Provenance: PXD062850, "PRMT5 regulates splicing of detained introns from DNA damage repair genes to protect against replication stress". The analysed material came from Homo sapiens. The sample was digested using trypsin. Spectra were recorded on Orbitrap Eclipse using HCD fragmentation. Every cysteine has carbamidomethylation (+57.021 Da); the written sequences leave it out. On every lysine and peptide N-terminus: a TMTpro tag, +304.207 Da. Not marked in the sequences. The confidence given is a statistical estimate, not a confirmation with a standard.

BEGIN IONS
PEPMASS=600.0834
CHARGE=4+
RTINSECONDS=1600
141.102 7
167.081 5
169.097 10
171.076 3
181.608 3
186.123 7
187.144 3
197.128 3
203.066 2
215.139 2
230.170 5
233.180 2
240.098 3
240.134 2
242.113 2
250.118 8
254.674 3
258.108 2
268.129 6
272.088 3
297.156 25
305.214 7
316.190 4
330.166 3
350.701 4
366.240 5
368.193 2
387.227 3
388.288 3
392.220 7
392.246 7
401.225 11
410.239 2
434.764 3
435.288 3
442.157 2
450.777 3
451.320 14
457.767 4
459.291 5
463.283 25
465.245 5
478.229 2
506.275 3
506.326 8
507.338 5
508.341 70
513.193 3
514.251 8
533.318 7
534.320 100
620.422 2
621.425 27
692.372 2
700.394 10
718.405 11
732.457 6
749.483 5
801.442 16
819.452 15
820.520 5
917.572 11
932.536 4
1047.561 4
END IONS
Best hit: SAAPSTLDSSSTAPAQLGK
Match confidence: 99%
Mods: only the fixed ones
Elemental formula: C90[13C]14H175N23[15N]4O36
Theoretical neutral mass: 2396.3044 Da
Error: +0.0 ppm
Backbone bonds with an ion: 13 of 18
Protein match: Signal recognition particle receptor subunit beta (SRPRB, Q9Y5M8)
Location: 209-227
Order taken from the database: P4-S5, S9-A13
Marked peaks: 141.10 internal AP-28, 169.10 internal AP, 187.14 internal TL-28, 197.13 internal TL-18, 203.07 internal DS, 215.14 internal TL, 240.13 internal AAP, 254.67 y2^2, 297.16 internal PAQ, 305.21 tag ion, 330.17 internal TLD, 368.19 internal APAQ, 392.25 b1, 410.24 internal PAQL, 435.29 a2, 450.78 y6-17^2, 451.32 y1, 459.29 y6^2, 463.28 b2, 506.33 a3, 508.34 y2, 514.25 internal PSTLD, 534.32 b3, 621.43 y3, 700.39 b5-18, 718.41 b5, 732.46 y4-17, 749.48 y4, 801.44 b6-18, 819.45 b6, 820.52 y5, 917.57 y6, 932.54 b7, 1047.56 b8